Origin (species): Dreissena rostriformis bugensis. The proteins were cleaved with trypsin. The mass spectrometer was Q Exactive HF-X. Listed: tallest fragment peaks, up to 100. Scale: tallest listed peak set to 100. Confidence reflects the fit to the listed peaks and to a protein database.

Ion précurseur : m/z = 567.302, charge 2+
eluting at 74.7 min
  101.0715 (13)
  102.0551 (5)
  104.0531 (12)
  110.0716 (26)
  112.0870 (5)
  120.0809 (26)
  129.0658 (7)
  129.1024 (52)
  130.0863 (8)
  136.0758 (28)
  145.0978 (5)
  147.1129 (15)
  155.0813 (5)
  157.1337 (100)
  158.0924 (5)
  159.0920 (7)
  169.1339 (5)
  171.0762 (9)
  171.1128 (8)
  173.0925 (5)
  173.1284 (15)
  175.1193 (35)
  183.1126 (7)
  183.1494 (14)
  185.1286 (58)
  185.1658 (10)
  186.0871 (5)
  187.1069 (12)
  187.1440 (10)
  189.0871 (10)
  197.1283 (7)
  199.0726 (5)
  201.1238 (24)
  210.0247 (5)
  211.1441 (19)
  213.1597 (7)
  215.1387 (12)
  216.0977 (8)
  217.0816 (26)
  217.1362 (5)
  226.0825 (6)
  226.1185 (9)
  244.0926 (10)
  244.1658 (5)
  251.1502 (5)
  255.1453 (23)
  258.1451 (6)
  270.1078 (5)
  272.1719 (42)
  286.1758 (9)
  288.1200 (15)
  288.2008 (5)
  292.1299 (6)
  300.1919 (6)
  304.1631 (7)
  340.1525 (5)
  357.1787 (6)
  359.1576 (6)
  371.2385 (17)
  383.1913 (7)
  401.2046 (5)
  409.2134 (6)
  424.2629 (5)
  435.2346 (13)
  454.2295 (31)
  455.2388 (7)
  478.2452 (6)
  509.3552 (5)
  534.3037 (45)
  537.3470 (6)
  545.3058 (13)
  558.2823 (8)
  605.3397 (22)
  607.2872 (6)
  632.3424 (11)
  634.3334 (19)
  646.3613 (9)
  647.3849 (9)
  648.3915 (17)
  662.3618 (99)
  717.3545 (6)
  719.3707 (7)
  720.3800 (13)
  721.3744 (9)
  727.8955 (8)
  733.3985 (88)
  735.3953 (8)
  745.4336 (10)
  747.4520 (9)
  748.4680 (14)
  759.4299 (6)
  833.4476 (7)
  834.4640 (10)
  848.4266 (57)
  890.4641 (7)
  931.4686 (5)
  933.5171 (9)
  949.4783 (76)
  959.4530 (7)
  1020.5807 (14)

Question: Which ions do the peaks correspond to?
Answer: [(175.12, "y1"), (272.17, "y2"), (371.24, "y3"), (534.30, "y4"), (605.34, "y5"), (662.36, "y6"), (733.40, "y7"), (848.43, "y8"), (949.48, "y9"), (185.13, "b2"), (286.18, "b3"), (401.20, "b4"), (158.09, "y1-17"), (255.15, "y2-17"), (931.47, "y9-18"), (383.19, "b4-18"), (454.23, "b5-18"), (157.13, "a2"), (101.07, "AG-28 internal"), (129.07, "AG internal"), (169.13, "VP-28 internal"), (187.14, "LT-28 internal"), (189.09, "TD-28 internal"), (197.13, "VP internal"), (199.07, "TD-18 internal"), (215.14, "LT internal"), (217.08, "TD internal"), (244.09, "DAG internal"), (270.11, "TDA-18 internal"), (288.12, "TDA internal"), (292.13, "GAY internal"), (112.09, "imm. R-17"), (136.08, "imm. Y")]

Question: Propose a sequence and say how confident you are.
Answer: {"ALTDAGAYVPR": "99%"}

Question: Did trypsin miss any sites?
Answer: It has none.

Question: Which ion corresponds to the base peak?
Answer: That's a2 at m/z 157.1337, in other words the first 2 residues (AL), charge 1+, minus CO.